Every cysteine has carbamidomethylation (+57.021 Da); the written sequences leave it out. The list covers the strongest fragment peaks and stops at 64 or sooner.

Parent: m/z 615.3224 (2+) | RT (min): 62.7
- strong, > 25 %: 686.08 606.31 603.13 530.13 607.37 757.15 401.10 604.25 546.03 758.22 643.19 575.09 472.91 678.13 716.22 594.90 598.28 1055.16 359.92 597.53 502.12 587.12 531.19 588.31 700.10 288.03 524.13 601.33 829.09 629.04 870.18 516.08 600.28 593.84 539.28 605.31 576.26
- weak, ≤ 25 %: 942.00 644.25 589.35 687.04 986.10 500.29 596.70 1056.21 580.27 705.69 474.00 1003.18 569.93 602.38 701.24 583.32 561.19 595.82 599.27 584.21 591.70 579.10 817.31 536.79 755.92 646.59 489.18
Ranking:
#1 DDELNLELIR, near certain
PTMs: none | Precursor mass error: +0.3 ppm | Matched intensity: 31% | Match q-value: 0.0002 | Precursor neutral mass: 1228.630 Da | Order not fixed by the main ion series: I9-R10
Fragment annotation: precursor-H2O++ at 606.31, y4+ at 530.13, y6+ at 757.15, y3+ at 401.10, y5+ at 643.19, b4+ at 472.91, b3+ at 359.92, b5+ at 587.12, y4+ isotope at 531.19, b6+ at 700.10, y2+ at 288.03, b7+ at 829.09, y5+ isotope at 644.25, y8++ at 500.29, b5-NH3+ at 569.93, b6+ isotope at 701.24

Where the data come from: Digestion of the proteins employed trypsin. Tandem mass spectra were obtained by CID. Fragment masses are of low resolution, good to about 0.5 m/z.